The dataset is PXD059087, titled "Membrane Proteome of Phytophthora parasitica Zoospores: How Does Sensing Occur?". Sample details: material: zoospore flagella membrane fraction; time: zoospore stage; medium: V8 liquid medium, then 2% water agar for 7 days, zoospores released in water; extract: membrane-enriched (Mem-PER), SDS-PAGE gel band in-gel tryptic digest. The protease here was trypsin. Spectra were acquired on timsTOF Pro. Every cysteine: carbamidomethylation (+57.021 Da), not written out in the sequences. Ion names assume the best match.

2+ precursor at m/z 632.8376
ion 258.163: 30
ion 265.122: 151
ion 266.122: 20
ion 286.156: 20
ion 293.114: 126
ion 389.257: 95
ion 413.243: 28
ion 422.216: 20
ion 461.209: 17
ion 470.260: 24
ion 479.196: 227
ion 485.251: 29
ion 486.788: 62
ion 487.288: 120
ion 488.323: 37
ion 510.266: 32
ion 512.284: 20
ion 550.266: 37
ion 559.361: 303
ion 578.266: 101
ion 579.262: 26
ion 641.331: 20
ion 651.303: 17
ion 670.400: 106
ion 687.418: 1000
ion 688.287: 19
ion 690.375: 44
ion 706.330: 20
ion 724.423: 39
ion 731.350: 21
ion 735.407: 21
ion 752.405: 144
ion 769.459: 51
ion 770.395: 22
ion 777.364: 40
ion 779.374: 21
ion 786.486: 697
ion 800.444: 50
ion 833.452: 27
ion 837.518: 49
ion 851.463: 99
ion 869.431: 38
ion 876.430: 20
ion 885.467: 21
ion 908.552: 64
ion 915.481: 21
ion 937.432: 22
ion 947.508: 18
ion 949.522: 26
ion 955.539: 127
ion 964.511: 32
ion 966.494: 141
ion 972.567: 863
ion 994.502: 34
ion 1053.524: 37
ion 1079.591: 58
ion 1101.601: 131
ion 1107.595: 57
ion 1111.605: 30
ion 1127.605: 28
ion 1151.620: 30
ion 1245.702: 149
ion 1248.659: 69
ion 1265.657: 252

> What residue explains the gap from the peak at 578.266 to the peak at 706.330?
The interval measures 128.064 and matches glutamine (Q), residue mass 128.059.

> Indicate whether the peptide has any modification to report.
No, none to report.

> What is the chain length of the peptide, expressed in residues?
It contains 10 residues.

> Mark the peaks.
389.26 -> y(3) | 488.32 -> y(4) | 559.36 -> y(5) | 687.42 -> y(6) | 786.49 -> y(7) | 972.57 -> y(8) | 486.79 -> y(8)(2+) | 1101.60 -> y(9) | 293.11 -> b(2) | 479.20 -> b(3) | 578.27 -> b(4) | 706.33 -> b(5) | 777.36 -> b(6) | 876.43 -> b(7) | 670.40 -> y(6)-NH3 | 769.46 -> y(7)-NH3 | 955.54 -> y(8)-NH3 | 265.12 -> a(2) | 550.27 -> a(4) | 258.16 -> int WV-CO | 286.16 -> int WV | 485.25 -> int WVQA

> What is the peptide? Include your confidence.
- YEWVQAVLTR (confidence 99%)

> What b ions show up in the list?
b2, b3, b4, b5, b6 and b7.

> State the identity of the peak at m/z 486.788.
m/z 486.788 represents y(8)(2+), namely the last 8 residues (WVQAVLTR), charge 2+.

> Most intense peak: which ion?
What appears at m/z 687.418 is y(6), namely the last 6 residues (QAVLTR), charge 1+.